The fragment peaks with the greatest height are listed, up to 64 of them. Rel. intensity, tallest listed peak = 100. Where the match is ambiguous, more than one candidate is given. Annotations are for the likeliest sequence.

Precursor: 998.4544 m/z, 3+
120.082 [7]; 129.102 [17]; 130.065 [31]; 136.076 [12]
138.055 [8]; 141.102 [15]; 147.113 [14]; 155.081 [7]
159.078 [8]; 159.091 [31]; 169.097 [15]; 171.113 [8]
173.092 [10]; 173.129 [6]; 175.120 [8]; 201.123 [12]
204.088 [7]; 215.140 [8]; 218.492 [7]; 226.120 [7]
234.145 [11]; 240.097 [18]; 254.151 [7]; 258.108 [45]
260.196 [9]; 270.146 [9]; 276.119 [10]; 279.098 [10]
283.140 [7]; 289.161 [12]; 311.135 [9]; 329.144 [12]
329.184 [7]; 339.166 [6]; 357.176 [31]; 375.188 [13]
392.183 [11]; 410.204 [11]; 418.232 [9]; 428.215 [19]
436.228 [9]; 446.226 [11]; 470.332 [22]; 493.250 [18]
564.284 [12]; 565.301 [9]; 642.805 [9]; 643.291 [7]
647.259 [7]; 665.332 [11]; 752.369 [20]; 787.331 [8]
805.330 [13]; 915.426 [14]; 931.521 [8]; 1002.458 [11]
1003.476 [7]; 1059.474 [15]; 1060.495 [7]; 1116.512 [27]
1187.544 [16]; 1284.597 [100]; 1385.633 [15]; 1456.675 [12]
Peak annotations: 175.120 is y1+ +R, 289.161 is y3+ +GG, 436.228 is y4+ +F, 493.250 is y5+ +G, 564.284 is y6+ +A, 665.332 is y7+ +T, 752.369 is y8+ +S, 915.426 is y9+ +Y, 1002.458 is y10+ +S, 1059.474 is y11+ +G, 1116.512 is y12+ +G, 1187.544 is y13+ +A, 1284.597 is y14+ +P, 642.805 is y14++, 1385.633 is y15+ +T, 1456.675 is y16+ +A, 276.119 is b3+ +SST, 375.188 is b4+ +V, 446.226 is b5+ +A, 258.108 is b3-H2O+, 357.176 is b4-H2O+, 428.215 is b5-H2O+, 418.232 is a5+, 141.102 is internal AP-CO, 155.081 is internal TA-H2O, 159.078 is internal SA, 169.097 is internal AP, 171.113 is internal VA, 173.092 is internal TA, 173.129 is internal TV-CO, 201.123 is internal TV, 226.120 is internal PAG, 270.146 is internal ATP, 283.140 is internal PAGG, 120.082 is imm F, 136.076 is imm Y, 159.091 is imm W
Suggested sequence: SSTVAPSSSSGGSSAWTATPAGGSYSTAGFGGR - confident
Modifications: none | Theoretical neutral mass: 2992.3435 Da | Precursor mass error: -0.7 ppm | Bond coverage: 18 of 32 | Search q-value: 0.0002 | Protein match: Allergen, putative (AFUA_3G02940, Q4WF99) | Protein positions: 34-66 | Precursor neutral mass: 2992.341 Da | Specificity: one end was not made by the enzyme | Order not shown by the fragments: S1-T3, P6-T17

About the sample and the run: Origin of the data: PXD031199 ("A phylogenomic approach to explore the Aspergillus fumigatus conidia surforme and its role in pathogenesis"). Recorded for this sample: material: conidial surface peptides (trypsin shaving); medium: potato dextrose agar. Peptides were produced with trypsin as the protease. What were the spectra measured on? Q Exactive HF.